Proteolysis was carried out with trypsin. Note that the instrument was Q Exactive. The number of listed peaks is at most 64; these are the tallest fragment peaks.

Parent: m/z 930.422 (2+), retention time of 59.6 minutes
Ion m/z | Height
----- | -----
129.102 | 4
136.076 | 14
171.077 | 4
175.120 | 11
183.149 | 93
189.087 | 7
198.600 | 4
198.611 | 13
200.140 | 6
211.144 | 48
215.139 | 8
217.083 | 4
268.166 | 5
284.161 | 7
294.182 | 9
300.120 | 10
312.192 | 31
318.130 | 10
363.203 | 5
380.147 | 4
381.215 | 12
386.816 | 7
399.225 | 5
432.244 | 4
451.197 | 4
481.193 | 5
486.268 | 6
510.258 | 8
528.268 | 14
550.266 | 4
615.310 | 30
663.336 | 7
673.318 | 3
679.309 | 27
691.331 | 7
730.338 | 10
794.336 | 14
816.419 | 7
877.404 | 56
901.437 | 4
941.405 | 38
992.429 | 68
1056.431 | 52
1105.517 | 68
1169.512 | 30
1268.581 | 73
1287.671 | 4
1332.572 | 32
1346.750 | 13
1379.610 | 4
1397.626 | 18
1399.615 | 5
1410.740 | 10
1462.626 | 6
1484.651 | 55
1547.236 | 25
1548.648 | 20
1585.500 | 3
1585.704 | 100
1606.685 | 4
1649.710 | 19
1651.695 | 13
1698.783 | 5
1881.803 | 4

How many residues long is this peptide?
15 residues in total.

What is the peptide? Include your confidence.
PITSEYLDFDEVM(ox)ER
Probability: 0.99

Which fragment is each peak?
175.120 y1 | 451.197 y3 | 550.266 y4 | 679.309 y5 | 794.336 y6 | 941.405 y7 | 1056.431 y8 | 1169.512 y9 | 1332.572 y10 | 1548.648 y12 | 1649.710 y13 | 211.144 b2 | 312.192 b3 | 399.225 b4 | 528.268 b5 | 691.331 b6 | 486.268 y4-CH4SO | 615.310 y5-CH4SO | 730.338 y6-CH4SO | 877.404 y7-CH4SO | 992.429 y8-CH4SO | 1105.517 y9-CH4SO | 1268.581 y10-CH4SO | 1397.626 y11-CH4SO | 1484.651 y12-CH4SO | 1585.704 y13-CH4SO | 1698.783 y14-CH4SO | 294.182 b3-H2O | 381.215 b4-H2O | 510.258 b5-H2O | 673.318 b6-H2O | 901.437 b8-H2O | 183.149 a2 | 663.336 a6 | 171.077 internal TS-H2O | 189.087 internal TS | 215.139 internal IT | 217.083 internal SE | 300.120 internal TSE-H2O | 318.130 internal TSE | 380.147 internal SEY | 481.193 internal TSEY | 136.076 imm Y

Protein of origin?
Formate acetyltransferase (pflB, A0AAE6IX37, Treponema phagedenis), residues 455 to 469.